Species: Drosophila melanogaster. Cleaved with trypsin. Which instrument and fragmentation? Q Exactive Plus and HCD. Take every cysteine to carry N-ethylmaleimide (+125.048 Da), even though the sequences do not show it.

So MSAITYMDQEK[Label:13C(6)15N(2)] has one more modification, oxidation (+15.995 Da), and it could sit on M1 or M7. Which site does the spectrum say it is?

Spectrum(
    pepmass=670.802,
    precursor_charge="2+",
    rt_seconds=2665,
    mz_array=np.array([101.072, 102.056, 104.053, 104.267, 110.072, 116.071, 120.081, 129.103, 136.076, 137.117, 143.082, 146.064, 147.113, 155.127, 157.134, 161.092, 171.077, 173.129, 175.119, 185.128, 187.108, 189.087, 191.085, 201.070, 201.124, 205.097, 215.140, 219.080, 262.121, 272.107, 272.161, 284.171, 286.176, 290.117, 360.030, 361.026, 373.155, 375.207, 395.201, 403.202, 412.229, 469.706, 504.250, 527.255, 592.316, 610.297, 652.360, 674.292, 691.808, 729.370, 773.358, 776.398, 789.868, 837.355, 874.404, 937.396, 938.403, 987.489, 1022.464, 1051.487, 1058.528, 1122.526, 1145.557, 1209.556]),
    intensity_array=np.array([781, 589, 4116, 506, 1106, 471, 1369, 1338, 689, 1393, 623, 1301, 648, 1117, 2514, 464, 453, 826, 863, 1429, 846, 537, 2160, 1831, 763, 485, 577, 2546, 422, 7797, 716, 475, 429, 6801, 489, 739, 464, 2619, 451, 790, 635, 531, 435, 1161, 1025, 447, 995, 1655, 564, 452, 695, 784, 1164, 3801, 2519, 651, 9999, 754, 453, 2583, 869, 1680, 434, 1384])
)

It is on M7, making the peptide MSAITYM[Oxidation]DQEK[Label:13C(6)15N(2)]. It is M7, and not M1, that fits b3 at 290.117, y6 at 837.355 and y7 at 938.403.

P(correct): 0.99
Matched peaks: 101.072 -> Imm-Q | 102.056 -> Imm-E | 104.053 -> Imm-M | 136.076 -> Imm-Y | 137.117 -> y1-H2O | 155.127 -> y1 | 157.134 -> internal AI-CO | 185.128 -> internal AI | 191.085 -> a2 | 201.070 -> b2-H2O | 215.140 -> internal IT | 219.080 -> b2 | 262.121 -> a3 | 272.107 -> b3-H2O | 272.161 -> internal SAI | 284.171 -> y2 | 286.176 -> internal AIT | 290.117 -> b3 | 375.207 -> a4 | 395.201 -> y3-NH3 | 403.202 -> b4 | 412.229 -> y3 | 469.706 -> y7^2 | 504.250 -> b5 | 527.255 -> y4 | 610.297 -> y5-CH4SO | 674.292 -> y5 | 773.358 -> y6-CH4SO | 837.355 -> y6 | 874.404 -> y7-CH4SO | 938.403 -> y7 | 987.489 -> y8-CH4SO | 1051.487 -> y8 | 1058.528 -> y9-CH4SO | 1122.526 -> y9 | 1145.557 -> y10-CH4SO | 1209.556 -> y10